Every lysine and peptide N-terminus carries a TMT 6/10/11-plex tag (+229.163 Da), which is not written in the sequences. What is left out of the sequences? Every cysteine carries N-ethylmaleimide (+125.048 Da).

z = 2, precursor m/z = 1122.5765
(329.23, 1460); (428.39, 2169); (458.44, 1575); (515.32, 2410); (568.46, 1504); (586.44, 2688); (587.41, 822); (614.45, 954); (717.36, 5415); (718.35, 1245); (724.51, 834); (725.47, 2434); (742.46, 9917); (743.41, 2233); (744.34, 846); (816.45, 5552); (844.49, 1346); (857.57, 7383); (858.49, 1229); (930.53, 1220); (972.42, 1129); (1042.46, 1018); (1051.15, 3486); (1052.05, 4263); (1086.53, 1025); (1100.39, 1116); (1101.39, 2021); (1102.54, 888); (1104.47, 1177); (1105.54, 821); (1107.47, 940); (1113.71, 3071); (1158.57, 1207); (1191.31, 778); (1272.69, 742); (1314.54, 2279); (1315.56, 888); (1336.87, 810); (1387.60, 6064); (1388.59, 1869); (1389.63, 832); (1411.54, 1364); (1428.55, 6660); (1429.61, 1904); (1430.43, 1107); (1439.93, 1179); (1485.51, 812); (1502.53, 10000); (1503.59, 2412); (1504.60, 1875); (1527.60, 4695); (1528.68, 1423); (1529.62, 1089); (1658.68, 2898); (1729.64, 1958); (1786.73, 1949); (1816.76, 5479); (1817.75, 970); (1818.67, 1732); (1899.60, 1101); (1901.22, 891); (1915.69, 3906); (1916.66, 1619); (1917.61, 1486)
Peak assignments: 329.23 -> b1; 428.39 -> b2; 458.44 -> y4; 515.32 -> b3; 586.44 -> b4; 587.41 -> b4 13C; 614.45 -> y6; 717.36 -> b5; 718.35 -> b5 13C; 742.46 -> y7; 743.41 -> y7 13C; 816.45 -> b6; 857.57 -> y8; 858.49 -> y8 13C; 930.53 -> b7; 972.42 -> y9; 1086.53 -> y10; 1113.71 -> parent-H2O++; 1158.57 -> b8; 1272.69 -> b9; 1314.54 -> y11; 1315.56 -> y11 13C; 1387.60 -> b10; 1388.59 -> b10 13C; 1411.54 -> y12-NH3; 1428.55 -> y12; 1429.61 -> y12 13C; 1485.51 -> b11-NH3; 1502.53 -> b11; 1503.59 -> b11 13C; 1527.60 -> y13; 1528.68 -> y13 13C; 1658.68 -> y14; 1729.64 -> y15; 1786.73 -> b14; 1816.76 -> y16; 1817.75 -> y16 13C; 1915.69 -> y17; 1916.66 -> y17 13C
Possible identities:
#1 VVSAMVNCNDDQGVLLGR, probability 0.99
Formula: C91[13C]4H159N26[15N]O31S2; Theoretical neutral mass: 2243.1241 Da; Mass error: +6.4 ppm; Matched intensity: 76%; Bonds covered: 13 of 17; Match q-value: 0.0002; Protein match: Protein-glutamine gamma-glutamyltransferase 2 (Tgm2, P21981); Protein positions: 223-240; Organism: Mus musculus; Precursor neutral mass: 2243.138 Da; Order not fixed by the main ion series: G13-V14, L15-R18

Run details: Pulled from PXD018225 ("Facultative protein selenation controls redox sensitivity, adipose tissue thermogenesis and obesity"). The sample material stems from Mus musculus. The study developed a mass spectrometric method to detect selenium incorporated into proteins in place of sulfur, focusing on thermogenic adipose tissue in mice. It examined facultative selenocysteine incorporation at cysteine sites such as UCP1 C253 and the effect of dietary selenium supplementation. Tissue homogenized with TCEP and iodoacetamide or NEM alkylation, LysC/trypsin digestion, C18 SPE; nanoLC C18 180 min gradient, data-dependent MS/MS on Orbitrap (Fusion/Velos), some experiments with TMT SPS-MS3 quantitation. The peptides result from digestion with trypsin. Which instrument and fragmentation? LTQ Orbitrap Velos and CID. Fragments were measured at unit resolution, so match them within 0.5 m/z.